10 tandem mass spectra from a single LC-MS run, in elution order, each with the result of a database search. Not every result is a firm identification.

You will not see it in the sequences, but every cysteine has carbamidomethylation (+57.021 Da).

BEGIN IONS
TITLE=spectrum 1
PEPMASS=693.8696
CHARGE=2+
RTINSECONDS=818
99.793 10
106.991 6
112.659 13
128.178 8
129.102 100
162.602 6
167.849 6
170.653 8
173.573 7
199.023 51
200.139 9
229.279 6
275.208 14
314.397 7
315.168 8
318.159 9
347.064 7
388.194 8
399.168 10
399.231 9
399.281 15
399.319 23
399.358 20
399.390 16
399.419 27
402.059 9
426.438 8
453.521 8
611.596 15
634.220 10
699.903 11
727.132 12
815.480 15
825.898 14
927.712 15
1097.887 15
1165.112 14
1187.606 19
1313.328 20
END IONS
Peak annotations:
y2 +KK	275.208
y8	815.480
y11 +DEQ	1187.606
b2 +AK	200.139
b3 +D	315.168
y1-H2O	129.102
b8-NH3++	399.168
Possible peptides:
  AKDEQGANNAIKK 0.80
  something unlisted 0.20
Precursor neutral mass: 1385.725 Da

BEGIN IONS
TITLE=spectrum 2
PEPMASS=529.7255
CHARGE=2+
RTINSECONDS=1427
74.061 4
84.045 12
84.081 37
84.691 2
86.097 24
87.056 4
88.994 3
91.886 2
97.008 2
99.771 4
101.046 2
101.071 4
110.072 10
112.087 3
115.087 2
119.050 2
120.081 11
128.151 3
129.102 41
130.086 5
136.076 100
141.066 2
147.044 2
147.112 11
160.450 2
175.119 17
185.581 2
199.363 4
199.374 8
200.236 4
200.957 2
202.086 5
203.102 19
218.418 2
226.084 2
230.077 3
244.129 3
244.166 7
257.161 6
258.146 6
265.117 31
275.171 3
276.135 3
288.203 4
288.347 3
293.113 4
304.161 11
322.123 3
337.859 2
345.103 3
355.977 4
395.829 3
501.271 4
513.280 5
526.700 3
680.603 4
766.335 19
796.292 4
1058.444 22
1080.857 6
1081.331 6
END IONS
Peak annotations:
y1 +K	147.112
y2 +Q	275.171
y6	766.335
b2 +YE	293.113
y1-H2O	129.102
y1-NH3	130.086
y2-H2O	257.161
y2-NH3	258.146
a2	265.117
p	1058.444
int. NDD	345.103
imm(E-H2O)	84.045
imm(K-NH3)	84.081
imm(N)	87.056
imm(Q)	101.071
imm(F)	120.081
imm(Y)	136.076
Possible peptides:
  YENDDFQK 0.30
  something unlisted 0.70
Precursor neutral mass: 1057.436 Da

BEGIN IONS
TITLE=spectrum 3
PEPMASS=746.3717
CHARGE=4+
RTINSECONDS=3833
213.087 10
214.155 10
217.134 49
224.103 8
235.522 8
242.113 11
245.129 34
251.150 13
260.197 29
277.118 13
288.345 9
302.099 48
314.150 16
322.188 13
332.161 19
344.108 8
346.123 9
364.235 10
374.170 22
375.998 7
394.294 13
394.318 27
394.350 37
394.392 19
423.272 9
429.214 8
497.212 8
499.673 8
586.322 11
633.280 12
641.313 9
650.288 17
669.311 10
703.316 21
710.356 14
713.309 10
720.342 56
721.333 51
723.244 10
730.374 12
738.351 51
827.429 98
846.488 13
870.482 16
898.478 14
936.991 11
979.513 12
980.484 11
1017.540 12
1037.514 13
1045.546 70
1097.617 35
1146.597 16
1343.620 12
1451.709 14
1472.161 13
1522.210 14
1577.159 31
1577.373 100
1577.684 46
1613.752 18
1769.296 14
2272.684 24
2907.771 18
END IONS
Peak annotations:
y2 +LK	260.197
y4 +YY	586.322
y6 +GS	730.374
y7 +P	827.429
b7	738.351
b6-NH3	650.288
b7-H2O	720.342
a2	214.155
a7	710.356
int. PGS-H2O	224.103
int. PGS	242.113
int. PFE	374.170
Possible peptides:
  QLSHNSAPFEPTFRPEGLFPGSYYLK 0.60
  something unlisted 0.40
Precursor neutral mass: 2981.458 Da

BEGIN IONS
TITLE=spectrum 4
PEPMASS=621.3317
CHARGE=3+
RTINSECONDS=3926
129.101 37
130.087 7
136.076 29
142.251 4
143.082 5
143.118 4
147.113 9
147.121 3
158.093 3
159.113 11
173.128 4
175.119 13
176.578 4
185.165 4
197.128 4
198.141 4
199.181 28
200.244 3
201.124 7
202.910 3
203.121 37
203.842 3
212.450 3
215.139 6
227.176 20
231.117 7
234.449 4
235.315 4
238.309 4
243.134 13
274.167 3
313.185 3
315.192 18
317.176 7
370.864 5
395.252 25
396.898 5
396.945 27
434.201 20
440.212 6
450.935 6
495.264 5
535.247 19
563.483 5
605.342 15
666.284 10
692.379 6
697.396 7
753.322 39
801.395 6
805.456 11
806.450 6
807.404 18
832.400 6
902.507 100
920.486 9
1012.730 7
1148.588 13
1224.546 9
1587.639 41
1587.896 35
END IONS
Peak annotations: no assignments
Possible peptides: not identified
Precursor neutral mass: 1860.973 Da

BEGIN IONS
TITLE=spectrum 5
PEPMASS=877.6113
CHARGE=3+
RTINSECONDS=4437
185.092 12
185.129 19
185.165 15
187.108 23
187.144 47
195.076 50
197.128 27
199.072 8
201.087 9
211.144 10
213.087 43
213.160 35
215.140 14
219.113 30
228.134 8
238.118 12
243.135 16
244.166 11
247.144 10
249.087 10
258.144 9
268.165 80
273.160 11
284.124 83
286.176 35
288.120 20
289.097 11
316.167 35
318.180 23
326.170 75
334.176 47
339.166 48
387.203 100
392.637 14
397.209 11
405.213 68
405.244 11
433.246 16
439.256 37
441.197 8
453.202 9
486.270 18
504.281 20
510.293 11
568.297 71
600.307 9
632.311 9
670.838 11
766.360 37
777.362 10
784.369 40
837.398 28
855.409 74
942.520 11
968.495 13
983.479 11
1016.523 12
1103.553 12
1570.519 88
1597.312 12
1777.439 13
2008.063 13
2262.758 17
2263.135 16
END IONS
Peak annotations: no assignments
Possible peptides: none found
Precursor neutral mass: 2629.812 Da

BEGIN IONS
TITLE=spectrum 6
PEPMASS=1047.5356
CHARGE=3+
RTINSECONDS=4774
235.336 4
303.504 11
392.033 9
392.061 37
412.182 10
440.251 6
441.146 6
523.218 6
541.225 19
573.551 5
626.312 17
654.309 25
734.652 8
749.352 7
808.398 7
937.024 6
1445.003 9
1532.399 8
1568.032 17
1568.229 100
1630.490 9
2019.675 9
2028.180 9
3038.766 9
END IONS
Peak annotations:
b4	412.182
b5 +E	541.225
b6 +I	654.309
b5-H2O	523.218
a6	626.312
Possible peptides:
  [Gln->pyro-Glu]-QDGKEIPVTAAINDDNWIKNEFLSAIQK 0.60
  something unlisted 0.40
Precursor neutral mass: 3139.585 Da

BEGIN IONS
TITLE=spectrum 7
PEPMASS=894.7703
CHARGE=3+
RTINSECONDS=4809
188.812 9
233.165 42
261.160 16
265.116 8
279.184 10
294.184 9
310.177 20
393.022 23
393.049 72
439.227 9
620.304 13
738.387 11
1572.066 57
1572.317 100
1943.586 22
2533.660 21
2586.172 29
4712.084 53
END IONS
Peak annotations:
y2 +YK	310.177
y5 +ELW	738.387
b2 +FI	261.160
a2	233.165
Possible peptides:
  FITSSDPTQSNPVAEQIEELWYK 0.60
  something unlisted 0.40
Precursor neutral mass: 2681.289 Da

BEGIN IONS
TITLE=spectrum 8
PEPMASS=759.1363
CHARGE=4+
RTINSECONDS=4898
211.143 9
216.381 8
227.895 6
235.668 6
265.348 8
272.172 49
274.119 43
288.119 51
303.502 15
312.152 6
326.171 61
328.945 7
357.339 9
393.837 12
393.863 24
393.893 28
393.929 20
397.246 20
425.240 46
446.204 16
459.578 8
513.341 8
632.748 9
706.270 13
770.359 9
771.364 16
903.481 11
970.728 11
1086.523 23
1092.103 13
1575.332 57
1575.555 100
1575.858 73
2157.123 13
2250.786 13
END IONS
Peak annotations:
y2 +PR	272.172
y6	770.359
b3 +TAD	288.119
Possible peptides:
  TADWPLDVISMVVGRPGEQVIHTMEPR 0.60
  something unlisted 0.40
Precursor neutral mass: 3032.516 Da

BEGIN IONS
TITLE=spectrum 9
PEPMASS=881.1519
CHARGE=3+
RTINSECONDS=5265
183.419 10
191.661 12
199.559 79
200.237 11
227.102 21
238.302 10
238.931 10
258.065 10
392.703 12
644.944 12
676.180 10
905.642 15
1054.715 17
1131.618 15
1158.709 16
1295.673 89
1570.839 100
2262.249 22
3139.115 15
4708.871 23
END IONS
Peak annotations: no assignments
Possible peptides: none found
Precursor neutral mass: 2640.434 Da

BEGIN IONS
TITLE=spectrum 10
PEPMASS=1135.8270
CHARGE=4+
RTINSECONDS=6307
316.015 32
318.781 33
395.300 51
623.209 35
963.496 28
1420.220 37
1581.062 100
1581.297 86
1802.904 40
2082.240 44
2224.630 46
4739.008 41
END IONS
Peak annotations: no assignments
Possible peptides: no reliable match
Precursor neutral mass: 4539.279 Da

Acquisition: Origin (species): Schistosoma mansoni. The peptides come from proteins digested with trypsin.